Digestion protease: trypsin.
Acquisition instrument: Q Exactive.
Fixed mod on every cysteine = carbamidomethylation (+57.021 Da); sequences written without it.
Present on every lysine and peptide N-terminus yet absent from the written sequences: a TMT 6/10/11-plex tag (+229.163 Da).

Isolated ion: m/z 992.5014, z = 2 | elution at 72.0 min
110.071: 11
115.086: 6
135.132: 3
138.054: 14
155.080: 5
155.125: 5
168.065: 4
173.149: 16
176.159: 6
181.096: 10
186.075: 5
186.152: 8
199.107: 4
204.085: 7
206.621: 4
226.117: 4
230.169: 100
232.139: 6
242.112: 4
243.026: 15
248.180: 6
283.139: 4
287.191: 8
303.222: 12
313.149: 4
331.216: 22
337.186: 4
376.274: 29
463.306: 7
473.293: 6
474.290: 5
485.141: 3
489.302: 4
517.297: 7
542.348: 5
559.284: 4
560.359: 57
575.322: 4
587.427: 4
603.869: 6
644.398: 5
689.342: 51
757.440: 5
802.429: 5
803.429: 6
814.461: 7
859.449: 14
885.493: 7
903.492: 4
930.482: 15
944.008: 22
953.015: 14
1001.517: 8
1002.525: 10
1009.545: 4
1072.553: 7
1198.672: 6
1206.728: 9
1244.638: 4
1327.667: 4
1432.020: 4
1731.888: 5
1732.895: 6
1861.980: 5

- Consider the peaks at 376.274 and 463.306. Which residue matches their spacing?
  Taking the difference yields 87.032, in agreement with serine (S), residue mass 87.032.

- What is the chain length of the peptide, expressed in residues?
  16 residues long.

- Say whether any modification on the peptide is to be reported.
  Yes - phosphorylation on T13.

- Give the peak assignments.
  376.274 -> y1 +K, 463.306 -> y2 +S, 560.359 -> y3 +P, 331.216 -> b1 +T, 517.297 -> b2 +W, 689.342 -> b4 +GD, 802.429 -> b5 +L, 859.449 -> b6 +G, 930.482 -> b7 +A, 1001.517 -> b8 +A, 1072.553 -> b9 +A, 542.348 -> y3-H2O, 757.440 -> y6-H3PO4, 814.461 -> y7-H3PO4, 885.493 -> y8-H3PO4, 303.222 -> a1, 489.302 -> a2, 230.169 -> whole tag

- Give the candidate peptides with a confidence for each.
  TWGDLGAAAGGGT(+79.97)PSK, 0.99

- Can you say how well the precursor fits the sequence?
  The m/z calculates to 992.5007, so the error is +0.7 ppm.

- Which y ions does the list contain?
  y1, y2 and y3.

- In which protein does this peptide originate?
  cAMP-dependent protein kinase type II-beta regulatory subunit (PRKAR2B, P31323), residues 57 to 72.